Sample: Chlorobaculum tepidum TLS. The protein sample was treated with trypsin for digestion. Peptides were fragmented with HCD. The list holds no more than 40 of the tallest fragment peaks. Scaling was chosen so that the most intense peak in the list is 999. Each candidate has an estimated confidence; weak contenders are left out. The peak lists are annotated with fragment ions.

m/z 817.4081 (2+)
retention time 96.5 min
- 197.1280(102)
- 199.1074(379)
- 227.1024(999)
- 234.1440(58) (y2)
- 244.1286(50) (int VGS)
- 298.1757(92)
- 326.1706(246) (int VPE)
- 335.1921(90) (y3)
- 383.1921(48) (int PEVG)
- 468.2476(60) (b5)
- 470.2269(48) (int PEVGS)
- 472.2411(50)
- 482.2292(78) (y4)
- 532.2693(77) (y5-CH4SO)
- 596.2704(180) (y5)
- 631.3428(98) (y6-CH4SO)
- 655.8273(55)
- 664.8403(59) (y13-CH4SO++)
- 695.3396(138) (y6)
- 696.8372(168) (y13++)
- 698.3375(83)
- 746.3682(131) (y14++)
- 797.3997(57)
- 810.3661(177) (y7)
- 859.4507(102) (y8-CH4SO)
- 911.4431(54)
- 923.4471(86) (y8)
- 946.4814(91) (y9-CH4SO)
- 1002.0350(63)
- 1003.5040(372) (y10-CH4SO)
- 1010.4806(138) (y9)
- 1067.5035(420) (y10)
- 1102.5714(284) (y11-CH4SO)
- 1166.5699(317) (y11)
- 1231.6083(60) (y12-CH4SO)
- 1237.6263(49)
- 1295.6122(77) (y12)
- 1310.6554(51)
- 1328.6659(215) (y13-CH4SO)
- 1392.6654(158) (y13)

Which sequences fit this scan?
- AAVPEVGSIDVNM[Oxidation]TSK: 99%

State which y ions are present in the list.
y2, y3, y4, y5, y6, y7, y8, y9, y10, y11, y12, y13 and y14.